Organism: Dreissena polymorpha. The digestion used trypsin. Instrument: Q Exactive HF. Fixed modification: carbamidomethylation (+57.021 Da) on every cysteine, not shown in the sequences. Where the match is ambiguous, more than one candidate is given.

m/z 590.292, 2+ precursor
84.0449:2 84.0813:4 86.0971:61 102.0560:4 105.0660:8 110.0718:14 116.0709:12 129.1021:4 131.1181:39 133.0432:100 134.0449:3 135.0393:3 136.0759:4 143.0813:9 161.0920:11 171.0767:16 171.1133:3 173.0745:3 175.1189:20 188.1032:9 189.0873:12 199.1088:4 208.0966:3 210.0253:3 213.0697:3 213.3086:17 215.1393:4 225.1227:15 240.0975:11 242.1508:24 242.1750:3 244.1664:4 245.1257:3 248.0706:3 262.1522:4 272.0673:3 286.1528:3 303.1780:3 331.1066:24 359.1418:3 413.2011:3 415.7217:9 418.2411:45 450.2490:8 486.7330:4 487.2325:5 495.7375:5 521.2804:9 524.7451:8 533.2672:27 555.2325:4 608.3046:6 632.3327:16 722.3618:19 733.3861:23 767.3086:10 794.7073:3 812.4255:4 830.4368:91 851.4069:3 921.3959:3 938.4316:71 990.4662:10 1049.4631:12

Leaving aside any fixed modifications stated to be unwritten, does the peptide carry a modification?
No, none to report.

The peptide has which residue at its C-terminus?
R, that is, arginine.

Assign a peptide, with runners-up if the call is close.
LQSENSAFQR
Confidence in the match: confident

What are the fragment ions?
175.12 (y1) | 303.18 (y2) | 450.25 (y3) | 521.28 (y4) | 608.30 (y5) | 722.36 (y6) | 851.41 (y7) | 938.43 (y8) | 242.15 (b2) | 286.15 (y2-NH3) | 921.40 (y8-NH3) | 1049.46 (y9-NH3) | 524.75 (y9-H2O²⁺) | 225.12 (b2-NH3) | 555.23 (b5-NH3) | 84.04 (imm E-H2O) | 86.10 (imm L/I) | 102.06 (imm E)
Probably mixed in: STCPTVDGVSR/2 at m/z 589.78, with 189.09 (b2) | 262.15 (y2) | 418.24 (y4) | 533.27 (y5) | 632.33 (y6) | 733.39 (y7) | 830.44 (y8) | 990.47 (y9)